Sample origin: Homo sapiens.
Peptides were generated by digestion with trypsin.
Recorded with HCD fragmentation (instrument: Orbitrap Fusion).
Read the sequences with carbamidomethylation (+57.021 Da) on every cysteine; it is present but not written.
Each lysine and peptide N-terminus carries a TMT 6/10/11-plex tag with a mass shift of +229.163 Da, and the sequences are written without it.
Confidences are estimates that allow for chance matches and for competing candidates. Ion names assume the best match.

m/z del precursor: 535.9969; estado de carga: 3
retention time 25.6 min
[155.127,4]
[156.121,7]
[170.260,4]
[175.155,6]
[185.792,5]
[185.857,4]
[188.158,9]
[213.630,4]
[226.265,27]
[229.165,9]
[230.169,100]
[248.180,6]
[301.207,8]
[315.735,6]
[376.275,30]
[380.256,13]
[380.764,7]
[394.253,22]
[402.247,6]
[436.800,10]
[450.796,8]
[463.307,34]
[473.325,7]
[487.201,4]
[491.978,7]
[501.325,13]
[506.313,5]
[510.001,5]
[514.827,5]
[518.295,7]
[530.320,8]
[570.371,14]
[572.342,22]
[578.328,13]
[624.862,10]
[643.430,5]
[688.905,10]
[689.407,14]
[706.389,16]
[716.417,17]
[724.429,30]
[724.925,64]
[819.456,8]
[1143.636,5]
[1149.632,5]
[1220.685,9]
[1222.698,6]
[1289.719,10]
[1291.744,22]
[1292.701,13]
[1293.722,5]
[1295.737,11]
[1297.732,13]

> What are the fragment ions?
376.28  y1 +K
463.31  y2 +S
578.33  y3 +D
706.39  y4 +Q
301.21  b1 +A
394.25  b3^2 +KE
450.80  b4^2 +L
514.83  b5^2 +Q
572.34  b6^2 +D
506.31  b5-NH3^2
530.32  precursor-NH3^3
230.17  intact tag

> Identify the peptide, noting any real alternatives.
AKELQDSK
Assignment confidence: secure

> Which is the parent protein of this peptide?
TBC1 domain family member 13 (TBC1D13, Q9NVG8), residues 393 to 400.

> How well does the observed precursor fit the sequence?
The expected m/z is 535.9975, making the error -1.1 ppm.

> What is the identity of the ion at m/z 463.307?
The signal at m/z 463.307 corresponds to y2, namely the last 2 residues (SK), charge 1+.